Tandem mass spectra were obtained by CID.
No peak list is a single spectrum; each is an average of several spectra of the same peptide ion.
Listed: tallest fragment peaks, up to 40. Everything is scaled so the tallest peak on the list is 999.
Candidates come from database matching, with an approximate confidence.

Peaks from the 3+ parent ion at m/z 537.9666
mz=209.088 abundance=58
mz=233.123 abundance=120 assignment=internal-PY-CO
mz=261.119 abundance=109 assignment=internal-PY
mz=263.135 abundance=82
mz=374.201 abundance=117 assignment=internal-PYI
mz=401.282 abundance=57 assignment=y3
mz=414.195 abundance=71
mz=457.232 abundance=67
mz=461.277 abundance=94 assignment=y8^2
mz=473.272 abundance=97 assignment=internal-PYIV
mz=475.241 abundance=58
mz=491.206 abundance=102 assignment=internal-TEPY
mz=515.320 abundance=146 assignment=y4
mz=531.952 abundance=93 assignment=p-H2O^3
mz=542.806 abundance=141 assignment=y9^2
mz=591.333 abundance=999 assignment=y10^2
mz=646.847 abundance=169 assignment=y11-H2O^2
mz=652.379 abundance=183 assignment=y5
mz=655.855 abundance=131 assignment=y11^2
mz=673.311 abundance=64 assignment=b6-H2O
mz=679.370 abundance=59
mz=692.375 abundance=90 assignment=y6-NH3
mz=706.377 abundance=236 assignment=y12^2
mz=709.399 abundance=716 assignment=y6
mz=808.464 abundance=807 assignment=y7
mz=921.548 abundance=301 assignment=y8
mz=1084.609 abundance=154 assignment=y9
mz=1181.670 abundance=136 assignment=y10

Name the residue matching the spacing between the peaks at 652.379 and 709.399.
Difference 57.020, in line with glycine (G) (residue mass 57.021).

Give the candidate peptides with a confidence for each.
SLTEPYIVGHNLLR, 99%

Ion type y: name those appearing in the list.
y3, y4, y5, y6, y7, y8, y9, y10, y11 and y12.

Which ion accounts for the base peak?
The peak at m/z 591.333 is the ion y10^2, which here means the last 10 residues (PYIVGHNLLR), charge 2+.

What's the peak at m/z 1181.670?
Ion y10 is the peak at m/z 1181.670: the last 10 residues (PYIVGHNLLR), charge 1+.